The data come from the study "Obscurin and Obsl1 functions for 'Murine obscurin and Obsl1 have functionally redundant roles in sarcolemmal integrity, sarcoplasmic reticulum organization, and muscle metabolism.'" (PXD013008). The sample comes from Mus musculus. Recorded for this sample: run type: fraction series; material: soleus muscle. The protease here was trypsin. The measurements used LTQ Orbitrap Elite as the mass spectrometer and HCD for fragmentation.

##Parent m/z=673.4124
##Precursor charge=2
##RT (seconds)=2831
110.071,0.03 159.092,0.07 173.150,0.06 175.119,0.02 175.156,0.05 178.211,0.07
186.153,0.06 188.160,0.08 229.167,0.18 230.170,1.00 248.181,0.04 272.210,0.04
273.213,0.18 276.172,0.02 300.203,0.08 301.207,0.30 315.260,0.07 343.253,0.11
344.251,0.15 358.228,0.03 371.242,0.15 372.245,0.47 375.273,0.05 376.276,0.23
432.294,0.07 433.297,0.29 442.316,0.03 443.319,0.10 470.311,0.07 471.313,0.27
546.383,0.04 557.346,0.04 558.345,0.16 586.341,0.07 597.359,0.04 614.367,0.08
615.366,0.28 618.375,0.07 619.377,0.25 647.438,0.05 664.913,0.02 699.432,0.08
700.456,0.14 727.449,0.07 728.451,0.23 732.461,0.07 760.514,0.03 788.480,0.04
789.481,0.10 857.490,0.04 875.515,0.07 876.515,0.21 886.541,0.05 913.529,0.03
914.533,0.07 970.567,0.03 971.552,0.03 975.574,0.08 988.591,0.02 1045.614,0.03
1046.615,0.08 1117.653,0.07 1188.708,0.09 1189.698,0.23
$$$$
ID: [TMT6plex]-AGLSLGGGAGK[TMT6plex] - strong, 90% / [TMT6plex]-AGLSGLGGAGK[TMT6plex] - very weak, 10%
Molecular formula: C53[13C]8H106N14[15N]2O17
Calculated mass: 1344.8131 Da
Mass error: -2.1 ppm
From protein: Pyruvate dehydrogenase phosphatase regulatory subunit, mitochondrial (Pdpr, Q7TSQ8)
Organism: Mus musculus
Termini: one end was not made by the enzyme
Order not shown by the fragments: L5-G6, G7-A9
Labelled peaks for the first candidate: 376.276: y1, 433.297: y2, 618.375: y5, 788.480: y7, 875.515: y8, 988.591: y9, 1045.614: y10, 301.207: b1, 358.228: b2, 471.313: b3, 558.345: b4, 728.451: b6, 913.529: b9, 273.213: a1, 443.319: a3, 700.456: a6, 230.170: intact tag